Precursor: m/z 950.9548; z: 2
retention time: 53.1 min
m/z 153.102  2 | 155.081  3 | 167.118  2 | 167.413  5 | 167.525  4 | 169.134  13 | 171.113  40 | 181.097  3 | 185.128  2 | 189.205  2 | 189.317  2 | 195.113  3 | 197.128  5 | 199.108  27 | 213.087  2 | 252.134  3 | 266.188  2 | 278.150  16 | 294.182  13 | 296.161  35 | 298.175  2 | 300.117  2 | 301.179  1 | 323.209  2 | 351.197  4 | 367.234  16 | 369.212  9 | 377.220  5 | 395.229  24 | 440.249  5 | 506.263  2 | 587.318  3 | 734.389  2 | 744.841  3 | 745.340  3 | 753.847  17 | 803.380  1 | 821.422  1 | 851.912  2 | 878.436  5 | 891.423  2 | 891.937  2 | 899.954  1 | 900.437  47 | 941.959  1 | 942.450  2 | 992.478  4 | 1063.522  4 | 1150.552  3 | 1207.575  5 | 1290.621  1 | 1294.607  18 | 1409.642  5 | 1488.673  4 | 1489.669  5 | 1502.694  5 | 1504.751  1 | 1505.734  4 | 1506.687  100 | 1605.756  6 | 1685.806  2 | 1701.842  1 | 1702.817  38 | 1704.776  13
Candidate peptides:
1. TPPVPDSGSANGSFFAPSR[+10.0083]: 99%
Modified residues: a heavy SILAC label on R19 | Formula: C77[13C]6H123N19[15N]4O28 | Precursor mass error: -2.1 ppm | Share of listed intensity explained: 89% | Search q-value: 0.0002 | Source protein: Mid1-interacting protein 1 (MID1IP1, Q9NPA3) | Species: Homo sapiens
Assignments: 1506.687 -> y15; 900.437 -> y18++; 171.113 -> a2; 1702.817 -> y17; 296.161 -> b3; 199.108 -> b2; 395.229 -> b4; 1294.607 -> y13; 753.847 -> y15++; 367.234 -> a4; 278.150 -> b3-H2O; 169.134 -> internal-PV-CO; 294.182 -> internal-PPV; 369.212 -> y3; 1605.756 -> y16; 377.220 -> b4-H2O; 1207.575 -> y12; 440.249 -> y4; 197.128 -> internal-PV; 1409.642 -> y14; 878.436 -> y8; 1489.669 -> y15-NH3; 1488.673 -> y15-H2O; 1063.522 -> y10; 992.478 -> y9; 1150.552 -> y11; 745.340 -> y15-NH3++; 195.113 -> internal-PP; 587.318 -> y5; 744.841 -> y15-H2O++; 181.097 -> b2-H2O; 734.389 -> y6; 851.912 -> y17++; 213.087 -> internal-PD; 891.423 -> b10-H2O; 185.128 -> y1; 942.450 -> precursor-NH3++; 506.263 -> internal-PPVPD; 300.117 -> internal-PDS; 167.118 -> y1-H2O; 803.380 -> y16++; 821.422 -> y7; 941.959 -> precursor-H2O++

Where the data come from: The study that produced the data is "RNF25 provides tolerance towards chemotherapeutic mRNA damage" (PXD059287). Derived from Homo sapiens. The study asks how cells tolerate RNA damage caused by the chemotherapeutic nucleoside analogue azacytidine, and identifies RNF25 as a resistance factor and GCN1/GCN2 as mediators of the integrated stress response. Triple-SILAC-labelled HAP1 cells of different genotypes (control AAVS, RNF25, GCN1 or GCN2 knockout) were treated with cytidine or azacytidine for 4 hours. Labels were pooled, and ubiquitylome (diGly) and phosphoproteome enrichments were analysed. Recorded for this sample: strain: HAP1; material: cells; dose: 5 µM; time: 4 hours; extract: diGly (ubiquitin remnant) peptide enrichment. Protease: trypsin. Acquisition details: instrument Q Exactive Plus, fragmentation HCD.